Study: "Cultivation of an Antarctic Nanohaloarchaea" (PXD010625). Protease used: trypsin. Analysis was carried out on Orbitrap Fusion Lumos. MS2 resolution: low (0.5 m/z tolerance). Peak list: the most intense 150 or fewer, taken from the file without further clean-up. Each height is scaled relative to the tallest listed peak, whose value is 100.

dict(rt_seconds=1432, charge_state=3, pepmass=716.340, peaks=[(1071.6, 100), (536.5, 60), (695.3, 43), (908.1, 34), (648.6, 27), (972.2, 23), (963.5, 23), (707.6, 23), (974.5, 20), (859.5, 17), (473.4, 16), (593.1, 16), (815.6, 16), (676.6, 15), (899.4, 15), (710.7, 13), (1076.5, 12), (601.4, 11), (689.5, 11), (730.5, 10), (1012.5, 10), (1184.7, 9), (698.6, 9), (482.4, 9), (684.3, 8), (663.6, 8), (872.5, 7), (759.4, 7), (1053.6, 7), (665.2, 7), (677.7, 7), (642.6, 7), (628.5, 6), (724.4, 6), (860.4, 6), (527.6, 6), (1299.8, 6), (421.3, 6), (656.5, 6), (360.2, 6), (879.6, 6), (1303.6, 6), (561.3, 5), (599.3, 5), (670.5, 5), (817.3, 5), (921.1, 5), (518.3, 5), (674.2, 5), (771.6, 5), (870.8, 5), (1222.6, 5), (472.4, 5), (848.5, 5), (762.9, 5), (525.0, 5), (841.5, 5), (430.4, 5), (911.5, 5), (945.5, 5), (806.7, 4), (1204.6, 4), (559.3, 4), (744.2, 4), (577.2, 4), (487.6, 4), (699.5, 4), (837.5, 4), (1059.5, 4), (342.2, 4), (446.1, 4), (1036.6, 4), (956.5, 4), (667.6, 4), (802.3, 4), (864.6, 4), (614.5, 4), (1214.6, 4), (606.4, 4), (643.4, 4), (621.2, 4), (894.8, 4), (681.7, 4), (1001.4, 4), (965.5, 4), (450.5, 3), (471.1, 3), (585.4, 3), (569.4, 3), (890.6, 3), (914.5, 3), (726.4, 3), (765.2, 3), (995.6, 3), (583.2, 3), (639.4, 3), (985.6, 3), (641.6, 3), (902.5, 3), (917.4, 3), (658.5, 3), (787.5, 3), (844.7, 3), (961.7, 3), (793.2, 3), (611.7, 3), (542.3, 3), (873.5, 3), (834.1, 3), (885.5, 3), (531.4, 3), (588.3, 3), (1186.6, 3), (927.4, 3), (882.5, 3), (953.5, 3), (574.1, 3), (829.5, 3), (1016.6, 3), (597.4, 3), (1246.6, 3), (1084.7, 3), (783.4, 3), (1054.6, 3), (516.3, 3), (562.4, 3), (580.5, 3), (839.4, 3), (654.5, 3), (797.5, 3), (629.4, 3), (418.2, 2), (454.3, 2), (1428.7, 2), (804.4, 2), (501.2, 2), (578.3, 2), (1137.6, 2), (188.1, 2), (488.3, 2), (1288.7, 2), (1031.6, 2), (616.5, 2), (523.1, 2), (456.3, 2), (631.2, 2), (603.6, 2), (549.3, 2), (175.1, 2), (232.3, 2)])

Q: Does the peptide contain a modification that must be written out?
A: Yes. Modification(s): oxidation on M2.

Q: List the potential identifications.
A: GM(ox)KGQSNEDLPDEEKLQGR
Match confidence: 0.99
Could also be: none close

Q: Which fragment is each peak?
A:
- y9, 1071.6
- y9++, 536.5
- y16++, 908.1
- y17+++, 648.6
- y17++, 972.2
- b9, 963.5
- y8, 974.5
- y7, 859.5
- y4, 473.4
- y10++, 593.1
- y14++, 815.6
- y16-NH3++ or y16-H2O++, 899.4
- prec-H2O+++, 710.7
- b10, 1076.5
- y5, 601.4
- y6, 730.5
- y10, 1184.7
- b9++, 482.4
- y7 isotope, 860.4
- y11, 1299.8
- b5, 518.3
- b8, 848.5
- y7-H2O, 841.5
- y12, 1428.7
- b12, 1288.7
- y1, 175.1
- y2, 232.3

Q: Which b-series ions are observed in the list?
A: b5, b8, b9, b10 and b12.